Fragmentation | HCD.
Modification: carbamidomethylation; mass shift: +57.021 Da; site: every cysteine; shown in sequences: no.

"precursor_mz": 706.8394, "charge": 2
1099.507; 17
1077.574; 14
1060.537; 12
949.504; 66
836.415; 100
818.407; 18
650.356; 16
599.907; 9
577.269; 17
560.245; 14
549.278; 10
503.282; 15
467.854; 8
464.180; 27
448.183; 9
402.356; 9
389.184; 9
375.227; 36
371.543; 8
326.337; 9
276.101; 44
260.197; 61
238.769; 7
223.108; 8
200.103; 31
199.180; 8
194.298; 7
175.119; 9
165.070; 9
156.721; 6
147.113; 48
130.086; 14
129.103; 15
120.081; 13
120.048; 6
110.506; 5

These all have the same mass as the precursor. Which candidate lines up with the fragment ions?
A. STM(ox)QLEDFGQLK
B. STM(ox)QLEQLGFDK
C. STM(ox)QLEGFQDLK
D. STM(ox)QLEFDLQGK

C = STM(ox)QLEGFQDLK.

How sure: almost certain, 99%
Interpreted peaks: 836.415 -> y7, 949.504 -> y8, 260.197 -> y2, 147.113 -> y1, 276.101 -> internal-M(ox)Q, 375.227 -> y3, 464.180 -> b4, 818.407 -> y7-H2O, 577.269 -> b5, 650.356 -> y5, 129.103 -> y1-H2O, 503.282 -> y4, 1077.574 -> y9, 130.086 -> y1-NH3, 560.245 -> b5-NH3, 120.081 -> imm. F, 1060.537 -> y9-NH3, 389.184 -> internal-M(ox)QL, 448.183 -> internal-GFQD